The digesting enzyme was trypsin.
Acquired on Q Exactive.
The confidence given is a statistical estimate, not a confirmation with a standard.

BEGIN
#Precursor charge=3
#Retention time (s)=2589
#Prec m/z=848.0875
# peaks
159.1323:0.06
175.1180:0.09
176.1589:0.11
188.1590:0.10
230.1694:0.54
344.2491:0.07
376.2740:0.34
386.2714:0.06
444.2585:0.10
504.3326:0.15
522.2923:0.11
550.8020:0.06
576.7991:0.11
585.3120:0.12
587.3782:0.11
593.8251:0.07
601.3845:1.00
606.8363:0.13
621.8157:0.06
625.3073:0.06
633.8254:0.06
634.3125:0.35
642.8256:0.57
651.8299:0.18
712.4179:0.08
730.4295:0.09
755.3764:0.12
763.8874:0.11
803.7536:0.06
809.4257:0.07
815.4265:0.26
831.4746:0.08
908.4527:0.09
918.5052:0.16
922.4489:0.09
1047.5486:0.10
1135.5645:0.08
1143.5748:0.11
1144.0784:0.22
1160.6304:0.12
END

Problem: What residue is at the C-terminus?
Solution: The residue is lysine (K).

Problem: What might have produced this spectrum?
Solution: [TMT6plex]-RSRPTSEGS[Phospho]DIESTEPQK[TMT6plex] [secure]

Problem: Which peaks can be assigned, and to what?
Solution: 230.17 whole tag, 376.27 y1, 386.27 b1, 504.33 y2, 522.29 b7^2+, 550.80 b8^2+, 585.31 b9-H3PO4^2+, 601.38 y3, 642.83 b10-H3PO4^2+, 712.42 y4-H2O, 730.43 y4, 763.89 b12-H3PO4^2+, 815.43 prec-H3PO4^3+, 831.47 y5, 918.51 y6, 922.45 b15-H3PO4^2+, 1047.55 y7, 1160.63 y8